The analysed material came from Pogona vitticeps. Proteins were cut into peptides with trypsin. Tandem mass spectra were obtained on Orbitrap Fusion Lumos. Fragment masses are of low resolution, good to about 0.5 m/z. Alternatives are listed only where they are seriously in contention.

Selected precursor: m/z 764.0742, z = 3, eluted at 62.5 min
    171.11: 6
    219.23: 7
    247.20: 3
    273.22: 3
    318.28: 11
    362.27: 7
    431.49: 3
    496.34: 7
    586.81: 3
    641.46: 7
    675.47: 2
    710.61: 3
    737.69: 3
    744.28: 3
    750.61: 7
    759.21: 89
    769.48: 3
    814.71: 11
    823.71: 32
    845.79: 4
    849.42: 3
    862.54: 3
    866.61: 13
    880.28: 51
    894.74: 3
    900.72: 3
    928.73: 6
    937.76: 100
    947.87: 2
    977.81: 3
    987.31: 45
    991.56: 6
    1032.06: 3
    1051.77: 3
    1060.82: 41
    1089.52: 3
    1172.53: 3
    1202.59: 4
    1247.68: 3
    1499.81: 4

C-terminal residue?
R (arginine).

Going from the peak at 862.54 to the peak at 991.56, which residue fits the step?
A residue mass of 129.04, that of glutamate (E), matches the observed gap of 129.02.

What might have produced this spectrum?
AVFVDLEPTVIDEIRTGPYR, confident, 99%

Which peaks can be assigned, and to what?
862.54 [y7]; 991.56 [y8]; 496.34 [y8²⁺]; 710.61 [y12²⁺]; 759.21 [y13²⁺]; 823.71 [y14²⁺]; 880.28 [y15²⁺]; 937.76 [y16²⁺]; 987.31 [y17²⁺]; 1060.82 [y18²⁺]; 171.11 [b2]; 318.28 [b3]; 849.42 [b15²⁺]; 1089.52 [y9-NH3]; 1202.59 [y10-NH3]; 1499.81 [y13-NH3]; 814.71 [y14-H2O²⁺]; 1051.77 [y18-H2O²⁺]; 641.46 [b12-H2O²⁺]

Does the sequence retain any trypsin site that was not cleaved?
Total missed: 1 (after R15).